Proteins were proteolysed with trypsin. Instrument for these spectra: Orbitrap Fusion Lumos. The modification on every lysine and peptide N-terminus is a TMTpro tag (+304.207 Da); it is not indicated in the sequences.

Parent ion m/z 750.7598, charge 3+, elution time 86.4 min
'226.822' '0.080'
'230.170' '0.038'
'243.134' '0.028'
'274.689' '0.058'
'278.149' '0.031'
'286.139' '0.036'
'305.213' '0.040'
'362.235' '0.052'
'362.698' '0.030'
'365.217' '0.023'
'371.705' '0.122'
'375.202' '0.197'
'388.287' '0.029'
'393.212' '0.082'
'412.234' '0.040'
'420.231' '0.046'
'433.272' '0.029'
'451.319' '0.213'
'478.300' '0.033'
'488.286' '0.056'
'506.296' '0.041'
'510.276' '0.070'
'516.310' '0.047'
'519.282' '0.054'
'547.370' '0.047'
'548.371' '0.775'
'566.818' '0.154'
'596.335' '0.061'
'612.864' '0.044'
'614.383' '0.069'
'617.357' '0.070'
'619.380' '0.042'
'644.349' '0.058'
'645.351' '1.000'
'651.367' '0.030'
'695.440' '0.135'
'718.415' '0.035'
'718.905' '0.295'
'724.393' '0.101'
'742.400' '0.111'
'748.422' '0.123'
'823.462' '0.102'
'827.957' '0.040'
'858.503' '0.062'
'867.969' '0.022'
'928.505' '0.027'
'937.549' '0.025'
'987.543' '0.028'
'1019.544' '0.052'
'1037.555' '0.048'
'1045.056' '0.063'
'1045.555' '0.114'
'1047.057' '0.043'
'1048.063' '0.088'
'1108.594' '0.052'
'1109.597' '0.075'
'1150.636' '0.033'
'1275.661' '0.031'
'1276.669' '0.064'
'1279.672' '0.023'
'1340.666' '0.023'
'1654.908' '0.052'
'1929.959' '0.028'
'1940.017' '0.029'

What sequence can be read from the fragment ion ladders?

A precursor at m/z 750.7598 with charge 3+ means a neutral mass of 2249.258 Da.

y ladder, starting at 19.018 for water plus a proton, read from the C-terminus:
y1 451.319: +432.301 = K(+304.21)
y2 548.371: +97.052 = P
y3 695.440: +147.069 = F
y4 858.503: +163.063 = Y
y5 987.543: +129.040 = E
Between the last y ion and the whole peptide (MH+): 1262.72 = a gap, not read here

The b-ion series, read from the N-terminus, with a start of 1.007 (one proton):
b1 362.235: +361.228 = G with the terminal +304.21
b3 516.310: +154.075 = a mass that would fit G + P
b4 645.351: +129.041 = E
b5 742.400: +97.049 = P
b(n) 1037.555: +295.155 = a gap, not read here
b(n) 1150.636: +113.081 = L/I

b 1150.636 plus y 987.543 differs from the neutral mass plus two protons by 113.09 = L/I

Sequence with mass gaps: G(154.075 Da)EP(295.155 Da)LLEYFPK. Read L as L or I.

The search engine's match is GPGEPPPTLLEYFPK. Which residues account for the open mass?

PG accounts for the 154.075 gap (calc. 154.074).
PPT accounts for the 295.155 gap (calc. 295.153).
Its calculated mass is 2249.259 Da, and the precursor gives 2249.258.

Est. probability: 99%
Interpreted peaks: {"243.134": "internal LE", "274.689": "y(2)^2+", "305.213": "intact tag", "362.235": "b(1)", "393.212": "internal PPPT", "451.319": "y(1)", "506.296": "internal PPPTL", "516.310": "b(3)", "519.282": "internal LLEY", "548.371": "y(2)", "617.357": "a(4)", "619.380": "internal PPPTLL", "645.351": "b(4)", "651.367": "internal PPTLLE", "695.440": "y(3)", "724.393": "b(5)-H2O", "742.400": "b(5)", "858.503": "y(4)", "987.543": "y(5)", "1019.544": "b(8)-H2O", "1037.555": "b(8)", "1150.636": "b(9)"}